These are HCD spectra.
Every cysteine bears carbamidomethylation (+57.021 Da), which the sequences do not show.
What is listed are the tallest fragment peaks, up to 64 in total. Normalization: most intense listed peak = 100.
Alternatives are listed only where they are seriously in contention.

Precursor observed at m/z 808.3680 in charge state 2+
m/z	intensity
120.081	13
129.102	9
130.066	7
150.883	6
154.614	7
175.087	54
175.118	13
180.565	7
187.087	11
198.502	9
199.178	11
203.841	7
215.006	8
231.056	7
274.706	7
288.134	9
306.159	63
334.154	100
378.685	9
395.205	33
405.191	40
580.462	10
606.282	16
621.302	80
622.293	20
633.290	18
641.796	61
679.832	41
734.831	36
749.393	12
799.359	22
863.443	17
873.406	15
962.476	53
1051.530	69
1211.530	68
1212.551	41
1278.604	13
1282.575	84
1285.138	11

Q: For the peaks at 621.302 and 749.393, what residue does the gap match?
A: For a gap of 128.091, the match is lysine (K), with residue mass 128.095.

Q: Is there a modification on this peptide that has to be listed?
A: No, none to report.

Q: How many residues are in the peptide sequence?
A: Length: 13 residues.

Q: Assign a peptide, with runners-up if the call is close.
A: FWACSTNKPEGYR
ID confidence: 99%

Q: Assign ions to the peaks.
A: 120.081: F immonium; 175.118: y1; 306.159: a2; 334.154: b2; 395.205: y3; 405.191: b3; 606.282: y10²⁺; 621.302: y5; 633.290: y11-NH3²⁺; 641.796: y11²⁺; 734.831: y12²⁺; 749.393: y6; 799.359: parent-H2O²⁺; 863.443: y7; 1051.530: y9; 1211.530: y10; 1282.575: y11

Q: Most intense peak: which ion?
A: The peak at m/z 334.154 is the ion b2, which here means the first 2 residues (FW), charge 1+.